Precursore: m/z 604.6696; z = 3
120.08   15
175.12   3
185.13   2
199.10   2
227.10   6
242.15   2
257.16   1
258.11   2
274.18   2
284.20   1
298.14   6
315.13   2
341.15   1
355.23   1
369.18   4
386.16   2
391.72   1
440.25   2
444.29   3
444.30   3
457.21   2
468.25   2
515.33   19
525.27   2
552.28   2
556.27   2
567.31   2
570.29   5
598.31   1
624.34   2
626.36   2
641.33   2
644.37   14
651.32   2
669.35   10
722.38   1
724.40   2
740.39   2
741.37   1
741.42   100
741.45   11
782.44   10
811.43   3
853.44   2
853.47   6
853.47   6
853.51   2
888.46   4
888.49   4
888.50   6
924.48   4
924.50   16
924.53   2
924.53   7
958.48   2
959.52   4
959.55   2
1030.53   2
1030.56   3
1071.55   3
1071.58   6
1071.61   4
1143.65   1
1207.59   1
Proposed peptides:
1) LAGEQAVLAAFPEAAVVR (99%)
Elemental formula: C82H134N22O24; Explained intensity: 75%; Bonds covered: 13 of 17; Measured neutral mass: 1810.987 Da; Residues the ladder does not order: L1-A2, E4-A6, A15-V16
Assignments:
120.08   15 F immonium
175.12   3 y1
185.13   2 b2
199.10   2 PE-CO internal
227.10   6 PE internal
242.15   2 b3
257.16   1 y2-NH3
258.11   2 EQ internal
274.18   2 y2
284.20   1 AVL internal
298.14   6 PEA internal
315.13   2 GEQ internal
341.15   1 ?
355.23   1 AVLA internal
369.18   4 PEAA internal
386.16   2 AGEQ internal
391.72   1 ?
440.25   2 ?
444.29   3 y4
444.30   3 ?
457.21   2 ?
468.25   2 PEAAV internal
515.33   19 y5
525.27   2 ?
552.28   2 b6-H2O
556.27   2 ?
567.31   2 PEAAVV internal
570.29   5 b6
598.31   1 ?
624.34   2 ?
626.36   2 y6-H2O
641.33   2 ?
644.37   14 y6
651.32   2 ?
669.35   10 b7
722.38   1 ?
724.40   2 y7-NH3
740.39   2 ?
741.37   1 ?
741.42   100 y7
741.45   11 ?
782.44   10 b8
811.43   3 ?
853.44   2 ?
853.47   6 ?
853.47   6 b9
853.51   2 ?
888.46   4 ?
888.49   4 y8
888.50   6 ?
924.48   4 ?
924.50   16 b10
924.53   2 ?
924.53   7 ?
958.48   2 ?
959.52   4 y9
959.55   2 ?
1030.53   2 ?
1030.56   3 y10
1071.55   3 ?
1071.58   6 b11
1071.61   4 ?
1143.65   1 y11
1207.59   1 ?

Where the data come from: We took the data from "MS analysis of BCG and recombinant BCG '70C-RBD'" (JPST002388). Experimental condition: organism: Mycobacterium bovis BCG; medium: Sauton medium; extract: SDS-PAGE gel band, in-gel trypsin digest. The peptides come from proteins digested with trypsin. Instrument: TripleTOF 5600.